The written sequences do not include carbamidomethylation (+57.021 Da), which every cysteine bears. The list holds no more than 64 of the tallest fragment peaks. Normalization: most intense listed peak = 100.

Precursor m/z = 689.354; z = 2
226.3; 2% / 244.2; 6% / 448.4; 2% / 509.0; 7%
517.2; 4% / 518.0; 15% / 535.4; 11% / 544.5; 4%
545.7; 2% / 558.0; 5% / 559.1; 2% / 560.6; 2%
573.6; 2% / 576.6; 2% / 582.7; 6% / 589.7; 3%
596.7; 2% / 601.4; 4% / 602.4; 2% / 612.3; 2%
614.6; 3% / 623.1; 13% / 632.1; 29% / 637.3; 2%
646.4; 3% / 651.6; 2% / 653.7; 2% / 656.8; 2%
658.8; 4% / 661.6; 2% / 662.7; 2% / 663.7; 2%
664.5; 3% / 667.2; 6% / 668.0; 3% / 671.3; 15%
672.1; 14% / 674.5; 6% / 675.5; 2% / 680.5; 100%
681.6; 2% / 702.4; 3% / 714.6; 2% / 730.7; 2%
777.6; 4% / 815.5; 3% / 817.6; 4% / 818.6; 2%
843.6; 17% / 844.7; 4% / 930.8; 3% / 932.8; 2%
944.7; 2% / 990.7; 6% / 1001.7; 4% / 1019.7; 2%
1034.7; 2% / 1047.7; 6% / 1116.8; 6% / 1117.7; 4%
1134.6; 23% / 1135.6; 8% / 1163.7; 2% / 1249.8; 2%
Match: DVETRLEFGSPK, high
Formula: C60H96N16O21
Monoisotopic mass: 1376.6936 Da
Bonds covered: 9 of 11
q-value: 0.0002
From protein: Putative universal stress protein SAV1710 (SAV1710, Q99TF3)
Residues: 82-93
Species: Staphylococcus aureus
Precursor neutral mass: 1376.693 Da
Fragment matches:
  226.3 y2-H2O
  244.2 y2
  518.0 y9²⁺
  535.4 y5
  601.4 b5
  602.4 b5+i
  623.1 y11-H2O²⁺
  632.1 y11²⁺
  646.4 y6-H2O
  664.5 y6
  680.5 p-H2O²⁺
  714.6 b6
  777.6 y7
  815.5 a7
  843.6 b7
  844.7 b7+i
  990.7 b8
  1019.7 a9
  1034.7 y9
  1047.7 b9
  1116.8 b10-H2O
  1134.6 b10
  1135.6 b10+i
  1163.7 y10

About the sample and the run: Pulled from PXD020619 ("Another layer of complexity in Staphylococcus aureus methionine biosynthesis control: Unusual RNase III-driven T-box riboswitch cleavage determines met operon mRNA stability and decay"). Sample from Staphylococcus aureus subsp. aureus str. Newman. Peptides were produced with trypsin as the protease. Peptides were fragmented with CID. Fragment tolerance: 0.5 m/z.